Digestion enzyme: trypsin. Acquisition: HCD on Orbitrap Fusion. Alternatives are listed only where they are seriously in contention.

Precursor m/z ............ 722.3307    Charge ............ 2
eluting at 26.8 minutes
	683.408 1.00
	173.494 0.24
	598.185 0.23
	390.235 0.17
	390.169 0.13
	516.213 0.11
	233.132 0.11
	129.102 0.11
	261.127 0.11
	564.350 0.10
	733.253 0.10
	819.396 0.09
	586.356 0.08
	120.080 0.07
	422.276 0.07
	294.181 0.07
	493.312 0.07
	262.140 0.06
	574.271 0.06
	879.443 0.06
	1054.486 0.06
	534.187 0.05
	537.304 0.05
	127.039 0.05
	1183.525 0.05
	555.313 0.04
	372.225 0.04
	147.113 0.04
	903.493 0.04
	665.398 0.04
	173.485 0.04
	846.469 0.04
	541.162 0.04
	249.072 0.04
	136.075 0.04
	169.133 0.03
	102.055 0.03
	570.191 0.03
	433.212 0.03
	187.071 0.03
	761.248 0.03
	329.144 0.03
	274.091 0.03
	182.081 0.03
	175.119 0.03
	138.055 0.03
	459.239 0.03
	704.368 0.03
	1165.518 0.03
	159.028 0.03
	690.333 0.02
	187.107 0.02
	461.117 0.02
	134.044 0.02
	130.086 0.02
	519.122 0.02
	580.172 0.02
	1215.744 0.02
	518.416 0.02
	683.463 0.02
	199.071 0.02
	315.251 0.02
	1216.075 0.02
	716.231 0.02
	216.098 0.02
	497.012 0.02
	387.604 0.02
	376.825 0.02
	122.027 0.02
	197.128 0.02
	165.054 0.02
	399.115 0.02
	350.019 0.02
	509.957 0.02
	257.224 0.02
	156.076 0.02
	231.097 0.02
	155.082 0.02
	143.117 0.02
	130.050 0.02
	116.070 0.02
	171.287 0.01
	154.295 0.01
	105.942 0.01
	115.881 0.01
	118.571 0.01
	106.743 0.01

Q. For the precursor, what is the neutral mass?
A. Take the m/z, subtract 1.00728, multiply what remains by 2, and you get 1442.647 Da.

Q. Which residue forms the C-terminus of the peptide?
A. Lysine, written K.

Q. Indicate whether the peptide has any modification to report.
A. Affirmative: oxidation on M1 and trioxidation on C4.

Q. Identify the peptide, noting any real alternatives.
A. M(ox)LEC(triox)GYPPVKDK
Confidence: good

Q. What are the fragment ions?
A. Imm-E at 102.055 | y1-H2O at 129.102 | y1-NH3 at 130.086 | Imm-Y at 136.075 | y1 at 147.113 | b2-CH4SO at 197.128 | a2 at 233.132 | b2 at 261.127 | y2 at 262.140 | int(PPV) at 294.181 | y3-H2O at 372.225 | b3 at 390.169 | y3 at 390.235 | int(PPVK) at 422.276 | b5-CH4SO at 534.187 | int(PPVKD) at 537.304 | b4 at 541.162 | a5 at 570.191 | b5-H2O at 580.172 | y5 at 586.356 | b5 at 598.185 | y6-H2O at 665.398 | y6 at 683.408 | p-CH4SO^2 at 690.333 | a6 at 733.253 | b6 at 761.248 | y7 at 846.469 | y8 at 903.493 | y9 at 1054.486 | y10-H2O at 1165.518 | y10 at 1183.525